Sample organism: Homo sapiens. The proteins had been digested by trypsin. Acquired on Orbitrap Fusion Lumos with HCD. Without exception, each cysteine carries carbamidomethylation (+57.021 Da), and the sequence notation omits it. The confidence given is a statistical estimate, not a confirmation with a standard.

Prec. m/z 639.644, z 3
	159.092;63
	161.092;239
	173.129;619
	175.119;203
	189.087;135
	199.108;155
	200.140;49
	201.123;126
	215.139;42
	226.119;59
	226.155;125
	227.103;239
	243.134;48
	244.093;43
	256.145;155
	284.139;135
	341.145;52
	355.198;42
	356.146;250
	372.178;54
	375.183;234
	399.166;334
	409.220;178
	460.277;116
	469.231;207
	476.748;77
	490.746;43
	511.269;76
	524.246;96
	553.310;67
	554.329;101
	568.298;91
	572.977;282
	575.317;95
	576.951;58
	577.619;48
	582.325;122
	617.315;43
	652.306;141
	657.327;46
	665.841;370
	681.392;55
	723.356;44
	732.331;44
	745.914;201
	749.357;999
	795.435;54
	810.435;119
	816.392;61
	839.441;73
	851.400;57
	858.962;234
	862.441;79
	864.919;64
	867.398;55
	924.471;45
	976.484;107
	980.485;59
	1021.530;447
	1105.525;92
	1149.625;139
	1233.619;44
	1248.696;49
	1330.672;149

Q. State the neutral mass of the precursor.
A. Applying (m/z − 1.00728) × 3 yields 1915.910 Da.

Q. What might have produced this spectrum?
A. TSPWDPKENLPQDYAR
P(correct): 0.99
Other candidates: none

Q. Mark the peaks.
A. {"y6": 749.357, "y11 2+": 665.841, "internal PWD": 399.166, "a2": 161.092, "y6 2+": 375.183, "y1": 175.119, "y3": 409.220, "y11": 1330.672, "y5": 652.306, "b2": 189.087, "internal PKENL": 582.325, "y8": 976.484, "y4": 524.246, "y9": 1105.525, "y7": 862.441, "y14 2+": 864.919, "immonium W": 159.092, "y13 2+": 816.392, "y14 3+": 576.951, "internal PQD": 341.145, "y11-NH3 2+": 657.327, "y10": 1233.619, "y6-NH3": 732.331, "y12 2+": 723.356, "y10 2+": 617.315, "internal PKE": 355.198}
Likely also present: TVPEELVKPEELSKYR, 3+, precursor 639.68. Ions: b2 201.123, y4 553.310, y6 795.435, y8 1021.530, y9 1149.625, y10 1248.696